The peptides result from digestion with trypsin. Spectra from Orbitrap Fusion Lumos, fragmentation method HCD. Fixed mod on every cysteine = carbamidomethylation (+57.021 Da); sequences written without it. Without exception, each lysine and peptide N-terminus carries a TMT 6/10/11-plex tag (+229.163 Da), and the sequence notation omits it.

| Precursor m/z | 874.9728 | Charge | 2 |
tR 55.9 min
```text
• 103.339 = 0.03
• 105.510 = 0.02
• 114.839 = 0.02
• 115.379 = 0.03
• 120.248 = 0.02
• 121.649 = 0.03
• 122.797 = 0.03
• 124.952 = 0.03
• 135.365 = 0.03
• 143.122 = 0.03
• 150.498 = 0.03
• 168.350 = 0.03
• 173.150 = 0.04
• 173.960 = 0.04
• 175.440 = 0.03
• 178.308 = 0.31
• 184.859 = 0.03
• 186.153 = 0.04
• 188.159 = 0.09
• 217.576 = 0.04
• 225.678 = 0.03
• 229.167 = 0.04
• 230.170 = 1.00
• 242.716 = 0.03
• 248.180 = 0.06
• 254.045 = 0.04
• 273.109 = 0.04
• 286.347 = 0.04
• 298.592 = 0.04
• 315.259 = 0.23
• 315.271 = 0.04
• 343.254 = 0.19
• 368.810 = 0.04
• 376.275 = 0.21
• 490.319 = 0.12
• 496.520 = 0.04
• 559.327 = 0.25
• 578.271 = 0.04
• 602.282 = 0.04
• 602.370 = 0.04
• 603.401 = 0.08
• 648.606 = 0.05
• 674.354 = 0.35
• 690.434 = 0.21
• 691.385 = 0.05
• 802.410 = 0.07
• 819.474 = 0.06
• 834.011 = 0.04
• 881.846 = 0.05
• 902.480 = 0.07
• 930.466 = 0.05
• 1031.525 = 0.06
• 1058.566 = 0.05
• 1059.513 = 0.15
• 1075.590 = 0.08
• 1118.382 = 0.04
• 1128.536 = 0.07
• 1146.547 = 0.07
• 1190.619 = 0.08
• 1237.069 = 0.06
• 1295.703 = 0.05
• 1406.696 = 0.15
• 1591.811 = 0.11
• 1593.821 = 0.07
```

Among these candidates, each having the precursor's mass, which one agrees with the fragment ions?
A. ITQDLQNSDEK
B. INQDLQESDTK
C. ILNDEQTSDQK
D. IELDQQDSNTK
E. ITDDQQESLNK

Chosen: E (ITDDQQESLNK). Matched b and y fragment ions: 3 for A, 3 for B, 3 for C, 3 for D and 15 for E.

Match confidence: 99%
What each peak is: 230.170 -> whole tag, 315.259 -> a1, 343.254 -> b1, 376.275 -> y1, 490.319 -> y2, 559.327 -> b3, 603.401 -> y3, 674.354 -> b4, 690.434 -> y4, 802.410 -> b5, 819.474 -> y5, 902.480 -> a6, 930.466 -> b6, 1031.525 -> a7, 1058.566 -> y7-NH3, 1059.513 -> b7, 1075.590 -> y7, 1128.536 -> b8-H2O, 1146.547 -> b8, 1190.619 -> y8, 1406.696 -> y10